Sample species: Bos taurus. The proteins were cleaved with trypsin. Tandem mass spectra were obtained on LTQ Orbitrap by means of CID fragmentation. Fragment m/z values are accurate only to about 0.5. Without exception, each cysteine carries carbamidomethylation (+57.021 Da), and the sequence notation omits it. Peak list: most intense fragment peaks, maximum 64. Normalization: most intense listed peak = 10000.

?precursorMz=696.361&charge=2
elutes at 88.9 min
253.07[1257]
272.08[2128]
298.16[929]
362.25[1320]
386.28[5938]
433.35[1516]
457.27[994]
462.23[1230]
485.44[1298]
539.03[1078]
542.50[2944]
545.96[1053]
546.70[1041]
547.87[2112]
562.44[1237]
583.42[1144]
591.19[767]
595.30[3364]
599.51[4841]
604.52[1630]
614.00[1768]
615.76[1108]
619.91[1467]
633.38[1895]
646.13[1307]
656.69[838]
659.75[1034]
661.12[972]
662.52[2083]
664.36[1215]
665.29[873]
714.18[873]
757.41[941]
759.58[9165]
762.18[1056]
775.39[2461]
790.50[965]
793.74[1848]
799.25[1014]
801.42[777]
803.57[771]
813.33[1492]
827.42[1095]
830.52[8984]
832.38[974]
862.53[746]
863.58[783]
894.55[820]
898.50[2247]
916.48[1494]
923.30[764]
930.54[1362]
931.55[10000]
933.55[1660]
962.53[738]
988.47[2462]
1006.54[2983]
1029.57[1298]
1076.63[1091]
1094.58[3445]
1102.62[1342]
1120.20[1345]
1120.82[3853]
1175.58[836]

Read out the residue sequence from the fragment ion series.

The uncharged mass of the precursor at m/z 696.361 (2+) is 1390.707 Da.

y-ion series, C-terminus onward, starting at 19.018 (water plus a proton):
y? 386.28: +367.26 = a stretch that the mass alone does not identify
y? 485.44: +99.16 = V
y? 542.50: +57.06 = G
y? 599.51: +57.01 = G
y? 759.58: +160.07 = C(+57.02)
y? 830.52: +70.94 = A
y? 931.55: +101.03 = T
y? 1094.58: +163.03 = Y
Intact peptide (MH+) less the final y ion: 297.13 = a gap that could be C(+57.02) + H

b fragments, read from the N-terminus, starting with one proton (1.007):
b? 298.16: +297.15 = a gap that could be C(+57.02) + H
b? 562.44: +264.28 = a gap that could be T + Y
b? 633.38: +70.94 = A
b? 1006.54: +373.16 = a stretch that the mass alone does not identify
b? 1120.82: +114.28 = N
Going from the last b ion to the whole peptide (MH+ minus water): 252.88 = a gap that could be P + R

Putting the steps together: [297.15 Da]YTACGGVN[252.88 Da]. This is not a full sequence.

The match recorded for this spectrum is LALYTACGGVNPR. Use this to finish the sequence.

The gap of 297.15 is LAL, calculated 297.205.
The gap of 252.88 is PR, calculated 253.154.
The peptide's calculated mass is 1390.703 Da.

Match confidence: near certain, 99%
Peak assignments: 386.28 (y3), 485.44 (y4), 542.50 (y5), 599.51 (y6), 759.58 (y7), 830.52 (y8), 931.55 (y9), 1094.58 (y10), 547.87 (y10++), 604.52 (y11++), 298.16 (b3), 562.44 (b5), 633.38 (b6), 1006.54 (b10), 1120.82 (b11), 1076.63 (y10-H2O), 775.39 (b7-H2O), 1102.62 (b11-H2O), 433.35 (a4)